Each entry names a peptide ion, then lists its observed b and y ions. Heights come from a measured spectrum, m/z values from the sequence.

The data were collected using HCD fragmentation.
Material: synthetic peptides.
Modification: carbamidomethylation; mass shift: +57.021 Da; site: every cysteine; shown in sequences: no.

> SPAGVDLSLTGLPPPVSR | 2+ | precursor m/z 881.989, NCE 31
1) mz:175.1190 y:89 ann:y1
2) mz:185.0921 y:13 ann:b2
3) mz:256.1292 y:13 ann:b3
4) mz:313.1506 y:42 ann:b4
5) mz:412.2191 y:20 ann:b5
6) mz:527.2460 y:36 ann:b6
7) mz:640.3301 y:27 ann:b7
8) mz:652.3777 y:100 ann:y6
9) mz:727.3621 y:6 ann:b8
10) mz:765.4617 y:9 ann:y7
11) mz:822.4832 y:12 ann:y8
12) mz:923.5309 y:28 ann:y9
13) mz:941.4938 y:2 ann:b10
14) mz:1036.6150 y:6 ann:y10
15) mz:1111.5994 y:5 ann:b12
16) mz:1123.6470 y:20 ann:y11
17) mz:1236.7311 y:7 ann:y12
18) mz:1351.7579 y:3 ann:y13
19) mz:1501.8260 y:4 ann:b16
20) mz:1578.8850 y:5 ann:y16

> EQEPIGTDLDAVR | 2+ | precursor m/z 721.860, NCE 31
1) mz:175.1190 y:100 ann:y1
2) mz:258.1085 y:31 ann:b2
3) mz:274.1874 y:3 ann:y2
4) mz:345.2245 y:15 ann:y3
5) mz:387.1510 y:2 ann:b3
6) mz:460.2514 y:5 ann:y4
7) mz:528.7878 y:10 ann:y10++
8) mz:573.3355 y:19 ann:y5
9) mz:597.2878 y:3 ann:b5
10) mz:688.3624 y:7 ann:y6
11) mz:789.4101 y:9 ann:y7
12) mz:846.4316 y:63 ann:y8
13) mz:959.5156 y:16 ann:y9
14) mz:983.4680 y:2 ann:b9
15) mz:1056.5684 y:57 ann:y10
16) mz:1185.6110 y:5 ann:y11

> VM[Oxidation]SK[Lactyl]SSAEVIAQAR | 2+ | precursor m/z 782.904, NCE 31
1) mz:175.1190 y:70 ann:y1
2) mz:246.1561 y:20 ann:y2
3) mz:247.1111 y:100 ann:b2
4) mz:334.1431 y:15 ann:b3
5) mz:374.2146 y:31 ann:y3
6) mz:390.1838 y:8 ann:b7++
7) mz:445.2518 y:52 ann:y4
8) mz:504.2393 y:4 ann:b9++
9) mz:534.2592 y:10 ann:b4
10) mz:558.3358 y:36 ann:y5
11) mz:616.3357 y:4 ann:y11++
12) mz:621.2913 y:7 ann:b5
13) mz:657.4042 y:35 ann:y6
14) mz:659.8517 y:5 ann:y12++
15) mz:708.3232 y:12 ann:b6
16) mz:733.3694 y:7 ann:y13++
17) mz:786.4468 y:30 ann:y7
18) mz:857.4839 y:52 ann:y8
19) mz:908.4030 y:12 ann:b8
20) mz:944.5160 y:45 ann:y9
21) mz:1031.5480 y:43 ann:y10
22) mz:1231.6641 y:5 ann:y11

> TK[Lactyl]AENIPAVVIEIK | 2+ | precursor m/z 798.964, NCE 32
1) mz:147.1128 y:22 ann:y1
2) mz:260.1969 y:9 ann:y2
3) mz:302.1711 y:86 ann:b2
4) mz:373.2082 y:49 ann:b3
5) mz:449.2375 y:7 ann:b8++
6) mz:498.7717 y:20 ann:b9++
7) mz:502.3235 y:20 ann:y4
8) mz:548.3058 y:4 ann:b10++
9) mz:601.3920 y:6 ann:y5
10) mz:616.2937 y:21 ann:b5
11) mz:700.4603 y:3 ann:y6
12) mz:729.3777 y:41 ann:b6
13) mz:748.4401 y:6 ann:y13++
14) mz:868.5502 y:100 ann:y8
15) mz:897.4677 y:41 ann:b8
16) mz:996.5360 y:14 ann:b9
17) mz:1095.6772 y:3 ann:y10
18) mz:1224.7198 y:3 ann:y11
19) mz:1295.7570 y:26 ann:y12

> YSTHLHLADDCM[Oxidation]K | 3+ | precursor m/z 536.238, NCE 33
1) mz:147.1128 y:76 ann:y1
2) mz:251.1026 y:56 ann:b2
3) mz:294.1482 y:39 ann:y2
4) mz:370.1797 y:60 ann:b6++
5) mz:426.7218 y:34 ann:b7++
6) mz:489.2092 y:22 ann:b4
7) mz:519.7538 y:21 ann:b9++
8) mz:577.2673 y:19 ann:b10++
9) mz:602.2933 y:46 ann:b5
10) mz:657.2826 y:34 ann:b11++
11) mz:739.3522 y:100 ann:b6
12) mz:1153.5272 y:8 ann:b10